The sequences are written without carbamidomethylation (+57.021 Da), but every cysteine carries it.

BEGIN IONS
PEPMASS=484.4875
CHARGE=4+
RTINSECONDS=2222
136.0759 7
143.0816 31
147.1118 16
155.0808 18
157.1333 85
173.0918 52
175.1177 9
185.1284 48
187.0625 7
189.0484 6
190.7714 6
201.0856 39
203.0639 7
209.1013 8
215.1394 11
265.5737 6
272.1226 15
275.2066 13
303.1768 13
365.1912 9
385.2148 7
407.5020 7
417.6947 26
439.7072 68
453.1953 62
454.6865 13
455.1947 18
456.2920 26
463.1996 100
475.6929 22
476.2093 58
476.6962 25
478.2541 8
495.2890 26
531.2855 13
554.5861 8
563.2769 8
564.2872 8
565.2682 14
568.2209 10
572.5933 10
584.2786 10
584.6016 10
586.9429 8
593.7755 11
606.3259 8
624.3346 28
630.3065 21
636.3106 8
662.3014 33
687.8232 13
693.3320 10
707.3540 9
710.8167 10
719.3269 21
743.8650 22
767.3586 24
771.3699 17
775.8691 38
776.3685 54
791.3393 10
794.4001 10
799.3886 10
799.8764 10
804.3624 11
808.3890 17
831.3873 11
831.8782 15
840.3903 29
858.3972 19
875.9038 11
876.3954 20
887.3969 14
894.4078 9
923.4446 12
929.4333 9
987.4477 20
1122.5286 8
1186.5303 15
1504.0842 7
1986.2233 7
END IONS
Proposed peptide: LAAELNHAQESM(ox)EGYKK
Conf.: 0.99
Cleavages seen: 13 of 16
Assignments: 157.1333: a2 | 776.3685: y13++ M+1 | 185.1284: b2 | 775.8691: y13++ | 662.3014: y11++ | 840.3903: y14++ | 624.3346: y5 | 495.2890: y4 | 767.3586: y13-NH3++ | 743.8650: y13-CH4SO++ | 719.3269: y12++ | 630.3065: y11-CH4SO++ | 987.4477: y8 | 858.3972: y7 | 808.3890: y14-CH4SO++ | 771.3699: y6 | 147.1118: y1 | 1186.5303: y10 | 831.8782: y14-NH3++ | 272.1226: AAE internal | 275.2066: y2 | 923.4446: y8-CH4SO | 875.9038: y15++ | 593.7755: y10++ | 831.3873: y14-H2O++ | 584.2786: y15+++ | 794.4001: y7-CH4SO | 710.8167: y12-NH3++ | 365.1912: LNH internal | 606.3259: y5-H2O | 136.0759: imm(Y) | 385.2148: b4

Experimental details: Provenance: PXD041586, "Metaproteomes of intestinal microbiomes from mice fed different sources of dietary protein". Sample conditions: strain: C57BL/6J; material: feces; treatment: 20% casein protein diet. Proteolysis was carried out with trypsin. Note that the data were acquired on Q Exactive HF with HCD fragmentation.